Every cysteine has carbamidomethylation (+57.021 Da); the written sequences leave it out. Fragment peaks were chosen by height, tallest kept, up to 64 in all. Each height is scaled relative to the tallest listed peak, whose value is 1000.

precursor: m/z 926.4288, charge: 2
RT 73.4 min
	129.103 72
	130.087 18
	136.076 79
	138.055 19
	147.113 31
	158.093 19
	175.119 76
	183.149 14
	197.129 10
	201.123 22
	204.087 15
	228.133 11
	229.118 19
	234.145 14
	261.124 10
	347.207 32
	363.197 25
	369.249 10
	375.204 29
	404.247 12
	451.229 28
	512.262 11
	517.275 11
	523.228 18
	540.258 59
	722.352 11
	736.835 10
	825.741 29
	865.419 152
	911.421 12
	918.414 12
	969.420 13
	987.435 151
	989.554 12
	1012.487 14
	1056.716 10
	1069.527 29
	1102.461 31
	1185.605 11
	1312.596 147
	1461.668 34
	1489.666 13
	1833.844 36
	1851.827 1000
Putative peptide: YGYRPIDFSSSSESTR
Estimated probability: 90%
Elemental formula: C80H118N22O29 | Theoretical neutral mass: 1850.8435 Da | Mass error: -0.2 ppm | Share of listed intensity explained: 35% | Backbone bonds with an ion: 6 of 15 | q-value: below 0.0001 | Precursor neutral mass: 1850.843 Da | Order not fixed by the main ion series: Y1-R4, P5-I6, S9-E13, S14-T15
Fragment matches: 136.076 is Imm-Y, 158.093 is y1-NH3+, 175.119 is y1+, 363.197 is y3+, 512.262 is a4+, 523.228 is b4-NH3+, 540.258 is b4+, 865.419 is b7+, 969.420 is y9-H2O+, 987.435 is y9+, 1012.487 is b8+, 1102.461 is y10+, 1312.596 is y12+, 1461.668 is a13+, 1489.666 is b13+

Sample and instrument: The analysed material came from Schistosoma mansoni. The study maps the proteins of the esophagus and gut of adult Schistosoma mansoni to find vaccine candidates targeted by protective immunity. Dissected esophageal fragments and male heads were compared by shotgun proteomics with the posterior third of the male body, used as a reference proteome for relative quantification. Conditions of this sample: material: male head; time: adult, 45 days after mouse infection; sex: male. Protease used: trypsin.